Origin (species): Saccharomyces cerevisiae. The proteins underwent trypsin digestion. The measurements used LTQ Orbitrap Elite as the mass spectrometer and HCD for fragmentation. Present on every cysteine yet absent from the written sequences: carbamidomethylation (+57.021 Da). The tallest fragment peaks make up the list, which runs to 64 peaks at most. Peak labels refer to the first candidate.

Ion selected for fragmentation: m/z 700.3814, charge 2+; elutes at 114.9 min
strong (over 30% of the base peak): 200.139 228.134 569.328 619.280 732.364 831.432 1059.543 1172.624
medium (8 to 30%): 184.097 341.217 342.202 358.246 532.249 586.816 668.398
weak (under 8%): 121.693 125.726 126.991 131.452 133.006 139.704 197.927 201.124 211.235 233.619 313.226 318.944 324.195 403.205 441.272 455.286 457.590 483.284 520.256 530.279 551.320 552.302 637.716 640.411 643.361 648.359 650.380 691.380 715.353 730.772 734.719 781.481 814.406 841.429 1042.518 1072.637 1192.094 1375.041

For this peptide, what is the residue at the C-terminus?
Arginine [R].

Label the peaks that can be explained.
[(403.205, "y3+"), (532.249, "y4+"), (619.280, "y5+"), (732.364, "y6+"), (831.432, "y7+"), (1059.543, "y8+"), (530.279, "y8++"), (1172.624, "y9+"), (586.816, "y9++"), (643.361, "y10++"), (228.134, "b2+"), (341.217, "b3+"), (569.328, "b4+"), (668.398, "b5+"), (781.481, "b6+"), (814.406, "y7-NH3+"), (1042.518, "y8-NH3+"), (324.195, "b3-NH3+"), (551.320, "b4-H2O+"), (552.302, "b4-NH3+"), (650.380, "b5-H2O+"), (200.139, "a2+"), (313.226, "a3+"), (691.380, "p-H2O++"), (201.124, "internal LS"), (342.202, "internal LK[Succinyl]"), (441.272, "internal LK[Succinyl]V"), (455.286, "internal LLK[Succinyl]")]

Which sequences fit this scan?
NLLK[Succinyl]VLSENNR
Reliability: fairly confident

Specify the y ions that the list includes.
y3, y4, y5, y6, y7, y8, y9 and y10.

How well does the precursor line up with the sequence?
Expected m/z 700.3806; deviation +1.1 ppm.

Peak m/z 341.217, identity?
mz=341.217; ion=b3+; description=the first 3 residues (NLL), charge 1+